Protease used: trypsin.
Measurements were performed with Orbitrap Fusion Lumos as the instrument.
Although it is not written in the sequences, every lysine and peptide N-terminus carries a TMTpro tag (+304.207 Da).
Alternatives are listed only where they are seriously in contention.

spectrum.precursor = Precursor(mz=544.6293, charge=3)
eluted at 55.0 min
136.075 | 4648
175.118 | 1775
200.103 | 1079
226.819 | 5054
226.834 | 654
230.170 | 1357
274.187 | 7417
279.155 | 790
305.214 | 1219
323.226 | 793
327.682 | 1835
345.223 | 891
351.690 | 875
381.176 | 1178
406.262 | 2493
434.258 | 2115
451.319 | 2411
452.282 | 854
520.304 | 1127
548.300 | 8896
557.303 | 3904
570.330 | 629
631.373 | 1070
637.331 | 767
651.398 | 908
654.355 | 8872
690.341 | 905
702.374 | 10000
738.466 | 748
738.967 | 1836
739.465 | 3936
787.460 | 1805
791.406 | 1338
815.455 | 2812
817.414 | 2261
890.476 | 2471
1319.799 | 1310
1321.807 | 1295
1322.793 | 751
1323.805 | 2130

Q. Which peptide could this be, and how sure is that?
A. ENPGIYPPADVR (99%)

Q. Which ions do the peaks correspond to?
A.
imm. Y	136.075
y1+	175.118
y2+	274.187
y5++	279.155
whole tag	305.214
y6++	327.682
internal-PPAD	381.176
a1+	406.262
b1+	434.258
a2+	520.304
b2+	548.300
y5+	557.303
y6-NH3+	637.331
y6+	654.355
b4+	702.374
a5+	787.460
b5+	815.455
y7+	817.414

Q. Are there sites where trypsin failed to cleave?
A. Count: 0.